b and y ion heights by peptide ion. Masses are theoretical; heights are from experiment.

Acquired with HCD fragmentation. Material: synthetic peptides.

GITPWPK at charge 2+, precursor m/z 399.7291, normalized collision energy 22
147.1128 3 y1
171.1128 42 b2
244.1656 28 y2
264.1525 5 y4^2
272.1605 17 b3
314.6763 39 y5^2
430.2449 12 y3
527.2977 56 y4
628.3453 100 y5

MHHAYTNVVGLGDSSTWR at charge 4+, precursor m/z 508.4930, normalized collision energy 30
175.1190 14 y1
231.6266 1 y3^2
269.1067 8 b2
275.1426 1 y4^2
318.6586 4 y5^2
320.6367 1 b5^2
361.1983 19 y2
371.1605 4 b6^2
406.1656 11 b3
428.1819 69 b7^2
461.2249 1 y8^2
462.2459 44 y3
477.2027 9 b4
477.7162 100 b8^2
527.2504 12 b9^2
549.2780 45 y4
555.7611 44 b10^2
612.3032 5 b11^2
636.3100 55 y5
640.2661 8 b5
640.8138 1 b12^2
741.3137 4 b6
751.3369 23 y6
808.3584 69 y7
855.3566 34 b7
921.4424 2 y8
954.4250 29 b8
978.4639 22 y9
1053.4934 5 b9
1110.5149 10 b10

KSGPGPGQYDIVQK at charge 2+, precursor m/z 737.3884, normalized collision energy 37
147.1128 45 y1
216.1343 10 b2
273.1557 8 b3
275.1714 41 y2
355.1850 2 b8^2
374.2398 28 y3
427.2299 10 b5
436.7167 2 b9^2
487.3239 20 y4
494.2302 26 b10^2
524.2827 10 b6
550.7722 2 b11^2
552.7878 3 y10^2
581.3042 7 b7
601.3142 9 y11^2
602.3508 10 y5
629.8250 3 y12^2
664.3357 2 b13^2
673.3409 2 y13^2
709.3628 27 b8
765.4141 11 y6
872.4261 12 b9
893.4727 2 y7
950.4942 5 y8
987.4531 100 b10
1047.5470 15 y9
1100.5371 45 b11
1104.5684 13 y10
1199.6055 23 b12
1201.6212 10 y11
1258.6426 5 y12
1327.6641 4 b13
1345.6747 7 y13